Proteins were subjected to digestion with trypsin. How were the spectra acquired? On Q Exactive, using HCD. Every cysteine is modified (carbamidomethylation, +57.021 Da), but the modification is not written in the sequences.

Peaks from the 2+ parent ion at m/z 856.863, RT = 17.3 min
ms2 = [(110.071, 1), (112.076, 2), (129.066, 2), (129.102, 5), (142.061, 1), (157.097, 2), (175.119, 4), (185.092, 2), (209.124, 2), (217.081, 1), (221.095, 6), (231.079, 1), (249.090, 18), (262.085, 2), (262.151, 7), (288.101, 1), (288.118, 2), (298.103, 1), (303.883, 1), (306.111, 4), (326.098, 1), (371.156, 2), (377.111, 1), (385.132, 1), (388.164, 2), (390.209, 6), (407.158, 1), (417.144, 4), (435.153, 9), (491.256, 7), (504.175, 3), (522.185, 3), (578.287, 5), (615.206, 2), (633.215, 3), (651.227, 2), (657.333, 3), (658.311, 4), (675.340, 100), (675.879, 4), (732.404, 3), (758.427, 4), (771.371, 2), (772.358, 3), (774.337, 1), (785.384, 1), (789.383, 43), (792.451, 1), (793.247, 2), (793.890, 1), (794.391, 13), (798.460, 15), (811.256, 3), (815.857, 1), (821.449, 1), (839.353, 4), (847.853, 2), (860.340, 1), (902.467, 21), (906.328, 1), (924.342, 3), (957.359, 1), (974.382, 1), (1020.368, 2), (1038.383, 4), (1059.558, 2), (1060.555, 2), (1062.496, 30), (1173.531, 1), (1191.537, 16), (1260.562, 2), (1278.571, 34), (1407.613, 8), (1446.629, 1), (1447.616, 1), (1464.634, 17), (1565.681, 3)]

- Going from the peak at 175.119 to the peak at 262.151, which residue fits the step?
  gap=87.032; residue=serine (S); residue mass=87.032

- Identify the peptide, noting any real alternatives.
  1. M[Oxidation]TGESECLNPSTQSR 99%

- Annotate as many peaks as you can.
  y1 at 175.119, b2-CH4SO at 185.092, int(ES) at 217.081, a2 at 221.095, b2-H2O at 231.079, b2 at 249.090, y2 at 262.151, b3-H2O at 288.101, int(TGE) at 288.118, b3 at 306.111, b4-CH4SO at 371.156, int(SEC) at 377.111, int(CLN) at 388.164, y3 at 390.209, a4 at 407.158, b4-H2O at 417.144, b4 at 435.153, y4 at 491.256, b5-H2O at 504.175, b5 at 522.185, y5 at 578.287, b6-H2O at 633.215, b6 at 651.227, y6-H2O at 657.333, y6-NH3 at 658.311, y6 at 675.340, y7-H2O at 771.371, y7-NH3 at 772.358, y14-H2O²⁺ at 774.337, y7 at 789.383, b7-H2O at 793.247, b7 at 811.256, p-H2O²⁺ at 847.853, b8-CH4SO at 860.340, y8 at 902.467, b8-H2O at 906.328, b8 at 924.342, b9-CH4SO at 974.382, b9-H2O at 1020.368, b9 at 1038.383, y9 at 1062.496, y10-H2O at 1173.531, y10 at 1191.537, y11-H2O at 1260.562, y11 at 1278.571, y12 at 1407.613, y13-H2O at 1446.629, y13-NH3 at 1447.616, y13 at 1464.634, y14 at 1565.681

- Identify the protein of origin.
  STE20-like serine/threonine-protein kinase (SLK, Q9H2G2), residues 1206 to 1220.